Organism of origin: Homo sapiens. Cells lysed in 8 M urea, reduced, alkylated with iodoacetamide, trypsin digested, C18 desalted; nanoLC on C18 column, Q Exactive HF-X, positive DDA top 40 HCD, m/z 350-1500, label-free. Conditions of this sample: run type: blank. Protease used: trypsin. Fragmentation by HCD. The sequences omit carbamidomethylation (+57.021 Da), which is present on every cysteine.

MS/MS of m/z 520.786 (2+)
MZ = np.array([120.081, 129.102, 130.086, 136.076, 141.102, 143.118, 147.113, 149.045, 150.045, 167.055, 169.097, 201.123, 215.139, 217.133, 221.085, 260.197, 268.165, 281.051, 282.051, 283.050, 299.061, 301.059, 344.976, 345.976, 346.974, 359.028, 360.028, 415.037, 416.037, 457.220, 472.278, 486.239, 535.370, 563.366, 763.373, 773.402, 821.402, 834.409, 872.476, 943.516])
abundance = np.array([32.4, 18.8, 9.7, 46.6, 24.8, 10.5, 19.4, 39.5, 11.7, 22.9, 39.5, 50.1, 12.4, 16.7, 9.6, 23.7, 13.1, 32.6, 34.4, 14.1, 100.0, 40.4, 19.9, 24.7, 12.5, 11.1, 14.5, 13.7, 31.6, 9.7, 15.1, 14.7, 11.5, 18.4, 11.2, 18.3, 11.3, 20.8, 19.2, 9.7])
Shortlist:
- PAVAETPDIK: 0.99
Modified residues: none | Calculated monoisotopic mass: 1039.5550 Da | Explained intensity: 23% | Bonds covered: 6 of 9 | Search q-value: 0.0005 | Order not fixed by the main ion series: A4-T6, P7-D8
Matched peaks: 129.102 -> y1-H2O, 130.086 -> y1-NH3, 141.102 -> a2, 147.113 -> y1, 169.097 -> b2, 260.197 -> y2, 268.165 -> b3, 472.278 -> y4, 773.402 -> y7, 872.476 -> y8, 943.516 -> y9